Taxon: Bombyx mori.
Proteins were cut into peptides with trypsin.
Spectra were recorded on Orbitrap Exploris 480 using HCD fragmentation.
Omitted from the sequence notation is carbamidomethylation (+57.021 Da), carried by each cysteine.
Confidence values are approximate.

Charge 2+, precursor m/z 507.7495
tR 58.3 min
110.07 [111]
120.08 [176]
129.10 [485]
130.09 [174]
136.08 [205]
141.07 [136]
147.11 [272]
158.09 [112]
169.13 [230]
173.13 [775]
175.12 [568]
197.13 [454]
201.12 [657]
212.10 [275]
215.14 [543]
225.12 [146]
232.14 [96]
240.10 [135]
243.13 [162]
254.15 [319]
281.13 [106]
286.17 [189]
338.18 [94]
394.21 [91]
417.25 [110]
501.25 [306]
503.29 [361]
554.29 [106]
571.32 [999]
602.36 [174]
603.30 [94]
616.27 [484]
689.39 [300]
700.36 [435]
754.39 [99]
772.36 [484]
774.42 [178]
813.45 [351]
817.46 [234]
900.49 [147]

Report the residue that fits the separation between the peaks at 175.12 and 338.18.
The two peaks differ by 163.06; this matches tyrosine (Y), residue mass 163.06.

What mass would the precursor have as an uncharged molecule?
Neutral mass = 2 × (m/z − 1.00728) = 1013.484 Da.

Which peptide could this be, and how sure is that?
1. ELGVDYYR 99%

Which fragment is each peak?
175.12: y1
338.18: y2
501.25: y3
616.27: y4
772.36: y6
243.13: b2
158.09: y1-NH3
225.12: b2-H2O
215.14: a2
136.08: Y immonium